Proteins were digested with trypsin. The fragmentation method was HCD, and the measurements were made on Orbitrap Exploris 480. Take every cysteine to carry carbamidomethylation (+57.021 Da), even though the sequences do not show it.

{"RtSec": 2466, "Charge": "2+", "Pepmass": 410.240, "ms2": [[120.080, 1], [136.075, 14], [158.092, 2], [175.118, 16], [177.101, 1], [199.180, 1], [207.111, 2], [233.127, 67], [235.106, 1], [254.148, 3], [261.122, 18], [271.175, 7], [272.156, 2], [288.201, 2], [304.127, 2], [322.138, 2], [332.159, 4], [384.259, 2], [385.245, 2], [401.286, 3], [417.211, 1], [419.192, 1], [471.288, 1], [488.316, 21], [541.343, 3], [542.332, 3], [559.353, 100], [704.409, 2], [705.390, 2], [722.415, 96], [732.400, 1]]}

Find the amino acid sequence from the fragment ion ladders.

The uncharged mass of the precursor at m/z 410.240 (2+) is 818.465 Da.

Starting from water plus a proton (19.018), the y series reads from the C-terminus:
y1 175.118: +156.100 = R
y2 288.201: +113.083 = L/I
y3 401.286: +113.085 = L/I
y4 488.316: +87.030 = S
y5 559.353: +71.037 = A
MH+ minus the last y ion: 260.12 = possibly L/I + M(+15.99), or P + Y

b ions, from the N-terminus, starting at a proton (1.007):
b2 261.122: +260.115 = possibly L/I + M(+15.99), or P + Y
b3 332.159: +71.037 = A
b4 419.192: +87.033 = S
(MH+ - H2O) less the final b ion: 382.27 = an open gap

Sequence with mass gaps: [260.115 Da]ASLLR. Read L as L or I.

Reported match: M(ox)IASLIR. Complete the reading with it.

M(ox)I accounts for the 260.115 gap (calc. 260.119).
Peptide mass: 818.468 Da (calculated).

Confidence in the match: 99%
Peak identities: {"175.118": "y1", "288.201": "y2", "401.286": "y3", "488.316": "y4", "559.353": "y5", "261.122": "b2", "332.159": "b3", "419.192": "b4", "158.092": "y1-NH3", "271.175": "y2-NH3", "384.259": "y3-NH3", "471.288": "y4-NH3", "541.343": "y5-H2O", "542.332": "y5-NH3", "233.127": "a2", "385.245": "internal IASL"}